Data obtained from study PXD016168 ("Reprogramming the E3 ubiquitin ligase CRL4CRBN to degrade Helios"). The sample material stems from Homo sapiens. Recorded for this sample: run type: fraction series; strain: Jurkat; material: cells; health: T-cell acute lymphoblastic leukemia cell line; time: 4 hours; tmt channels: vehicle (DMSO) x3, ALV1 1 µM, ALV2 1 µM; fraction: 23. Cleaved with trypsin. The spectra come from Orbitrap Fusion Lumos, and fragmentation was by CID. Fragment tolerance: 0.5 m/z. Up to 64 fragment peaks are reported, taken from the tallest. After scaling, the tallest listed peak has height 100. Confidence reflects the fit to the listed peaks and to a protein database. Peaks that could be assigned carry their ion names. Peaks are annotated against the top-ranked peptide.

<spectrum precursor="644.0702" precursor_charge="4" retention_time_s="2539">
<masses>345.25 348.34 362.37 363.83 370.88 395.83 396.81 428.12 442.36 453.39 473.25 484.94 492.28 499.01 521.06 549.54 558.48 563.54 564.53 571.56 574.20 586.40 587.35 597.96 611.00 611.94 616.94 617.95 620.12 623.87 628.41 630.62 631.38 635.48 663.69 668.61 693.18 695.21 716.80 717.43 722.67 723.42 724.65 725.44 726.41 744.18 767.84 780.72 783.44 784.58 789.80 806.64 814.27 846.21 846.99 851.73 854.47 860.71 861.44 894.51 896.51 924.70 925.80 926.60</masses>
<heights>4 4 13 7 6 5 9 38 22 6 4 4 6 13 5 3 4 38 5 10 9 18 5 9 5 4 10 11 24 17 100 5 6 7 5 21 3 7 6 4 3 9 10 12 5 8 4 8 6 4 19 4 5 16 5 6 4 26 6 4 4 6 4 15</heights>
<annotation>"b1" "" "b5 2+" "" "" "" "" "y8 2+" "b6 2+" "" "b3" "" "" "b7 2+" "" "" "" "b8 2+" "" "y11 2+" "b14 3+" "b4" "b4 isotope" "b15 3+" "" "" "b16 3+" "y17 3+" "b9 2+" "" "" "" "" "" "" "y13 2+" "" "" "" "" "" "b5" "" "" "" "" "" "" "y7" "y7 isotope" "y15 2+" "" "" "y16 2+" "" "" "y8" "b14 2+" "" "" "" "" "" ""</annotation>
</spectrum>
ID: [+229.1629]-DAGLHC[+57.0215]LELGHTGEAGPHAM[+15.9949]VR
Conf.: almost certain
Chemical formula: C105[13C]4H174N33[15N]O34S2 | Calculated monoisotopic mass: 2572.2478 Da | Mass error: +1.5 ppm | Cleavages seen: 12 of 21 | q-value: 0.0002 | Organism: Homo sapiens | Observed mass: 2572.252 Da